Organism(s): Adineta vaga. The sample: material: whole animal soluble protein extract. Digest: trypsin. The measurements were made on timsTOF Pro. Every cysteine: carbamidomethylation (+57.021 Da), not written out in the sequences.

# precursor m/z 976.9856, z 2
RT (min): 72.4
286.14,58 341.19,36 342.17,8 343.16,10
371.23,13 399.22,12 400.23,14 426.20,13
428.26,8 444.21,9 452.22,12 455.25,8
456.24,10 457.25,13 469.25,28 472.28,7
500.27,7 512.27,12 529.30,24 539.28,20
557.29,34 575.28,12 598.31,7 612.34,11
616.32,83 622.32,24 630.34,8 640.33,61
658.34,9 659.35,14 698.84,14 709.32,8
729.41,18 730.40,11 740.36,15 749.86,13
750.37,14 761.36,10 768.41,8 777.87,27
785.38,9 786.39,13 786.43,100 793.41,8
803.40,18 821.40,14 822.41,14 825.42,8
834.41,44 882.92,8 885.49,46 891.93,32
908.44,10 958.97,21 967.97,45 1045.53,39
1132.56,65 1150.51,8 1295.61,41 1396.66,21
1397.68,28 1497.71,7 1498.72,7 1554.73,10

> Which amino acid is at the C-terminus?
It is lysine (K).

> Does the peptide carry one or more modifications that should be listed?
No, none.

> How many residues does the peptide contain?
A total of 18 residues.

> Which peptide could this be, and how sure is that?
#1 GIDLGTTYSCVGIFQHGK 99%

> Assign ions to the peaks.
{"y(7)": 786.43, "y(5)": 616.32, "y(10)": 1132.56, "b(7)-H2O": 640.33, "b(3)": 286.14, "y(8)": 885.49, "p-H2O 2+": 967.97, "y(15) 2+": 834.41, "y(11)": 1295.61, "y(9)": 1045.53, "y(3)": 341.19, "b(6)": 557.29, "y(16) 2+": 891.93, "y(12) 13C": 1397.68, "y(4)": 469.25, "y(14) 2+": 777.87, "a(6)": 529.30, "y(12)": 1396.66, "b(6)-H2O": 539.28, "y(6)": 729.41, "b(8)-H2O": 803.40, "y(13)-H2O 2+": 740.36, "b(8) 13C": 822.41, "b(8)": 821.40, "y(12) 2+": 698.84, "a(4)": 371.23, "b(4)": 399.22, "y(4)-NH3": 452.22, "b(5)": 456.24, "b(9)": 908.44, "y(14)": 1554.73, "b(7)": 658.34, "a(8)": 793.41, "a(7)": 630.34, "y(15)-H2O 2+": 825.42, "y(16)-H2O 2+": 882.92, "y(13) 13C": 1498.72, "y(13)": 1497.71}

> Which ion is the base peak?
The peak at m/z 786.43 is assigned to y(7), which represents the last 7 residues (GIFQHGK), charge 1+.

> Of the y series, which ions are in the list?
y3, y4, y5, y6, y7, y8, y9, y10, y11, y12, y13, y14, y15 and y16.